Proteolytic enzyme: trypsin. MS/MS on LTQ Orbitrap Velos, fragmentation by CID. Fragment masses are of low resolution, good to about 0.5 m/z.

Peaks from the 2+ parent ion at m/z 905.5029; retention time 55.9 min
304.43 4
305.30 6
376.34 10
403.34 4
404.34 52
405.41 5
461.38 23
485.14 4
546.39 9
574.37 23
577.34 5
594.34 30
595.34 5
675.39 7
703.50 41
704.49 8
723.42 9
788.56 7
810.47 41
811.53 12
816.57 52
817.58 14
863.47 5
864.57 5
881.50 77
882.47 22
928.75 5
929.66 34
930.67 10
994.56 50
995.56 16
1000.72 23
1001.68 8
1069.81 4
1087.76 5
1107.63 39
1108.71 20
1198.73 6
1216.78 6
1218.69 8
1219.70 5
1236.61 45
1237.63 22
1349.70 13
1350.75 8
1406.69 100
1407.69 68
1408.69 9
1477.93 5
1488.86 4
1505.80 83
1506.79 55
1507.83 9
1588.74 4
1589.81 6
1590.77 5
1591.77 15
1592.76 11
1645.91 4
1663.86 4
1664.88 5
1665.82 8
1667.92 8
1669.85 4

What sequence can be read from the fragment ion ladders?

The precursor is at m/z 905.5029, its charge is 2+, and its neutral mass is 1808.991 Da.

The y ladder begins at 19.018 (water plus a proton) and is read from the C-terminus:
y(n) 594.34: +575.32 = a stretch of undetermined residues
y(n) 723.42: +129.08 = E
y(n) 810.47: +87.05 = S
y(n) 881.50: +71.03 = A
y(n) 994.56: +113.06 = L/I
y(n) 1107.63: +113.07 = L/I
y(n) 1236.61: +128.98 = E
y(n) 1349.70: +113.09 = L/I
y(n) 1406.69: +56.99 = G
From: last y ion; to: whole peptide (MH+); difference: 403.31 = V with the terminal +304.21

b series, read from the N-terminus, beginning at a proton (1.007):
b1 404.34: +403.33 = V with the terminal +304.21
b2 461.38: +57.04 = G
b3 574.37: +112.99 = L/I
b4 703.50: +129.13 = E
b5 816.57: +113.07 = L/I
b6 929.66: +113.09 = L/I
b7 1000.72: +71.06 = A
b8 1087.76: +87.04 = S
b9 1216.78: +129.02 = E
b11 1477.93: +261.15 = a mass that would fit C(+57.02) + T, or F + N, or M(+15.99) + N
Last b -> MH+ - H2O (whole peptide): 314.06 = a mass that would fit Q + W

What the steps support is [iTRAQ8plex]-VGLELLASE<gap 261.15><gap 314.06>; they leave the rest open. Read L as L or I.

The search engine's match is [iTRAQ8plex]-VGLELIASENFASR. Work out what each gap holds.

NF accounts for the 261.15 gap (calc. 261.111).
ASR accounts for the 314.06 gap (calc. 314.170).
Total: 1808.994 Da calculated, 1808.991 Da from the precursor.

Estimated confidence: high, 99%
Peaks accounted for: 1406.69 [y13], 881.50 [y8], 1407.69 [y13 13C], 816.57 [b5], 404.34 [b1], 994.56 [y9], 1236.61 [y11], 703.50 [b4], 810.47 [y7], 1107.63 [y10], 929.66 [b6], 594.34 [y5], 574.37 [b3], 461.38 [b2], 1000.72 [b7], 882.47 [y8 13C], 1237.63 [y11 13C], 1108.71 [y10 13C], 995.56 [y9 13C], 817.58 [b5 13C], 1349.70 [y12], 811.53 [y7 13C], 376.34 [a1], 930.67 [b6 13C], 723.42 [y6], 546.39 [a3], 704.49 [b4 13C], 1218.69 [y11-H2O], 1350.75 [y12 13C], 1001.68 [b7 13C], 788.56 [a5], 1216.78 [b9], 1198.73 [b9-H2O], 595.34 [y5 13C], 1477.93 [b11], 864.57 [y8-NH3], 405.41 [b1 13C], 1087.76 [b8], 863.47 [y8-H2O], 577.34 [y5-NH3], 1069.81 [b8-H2O]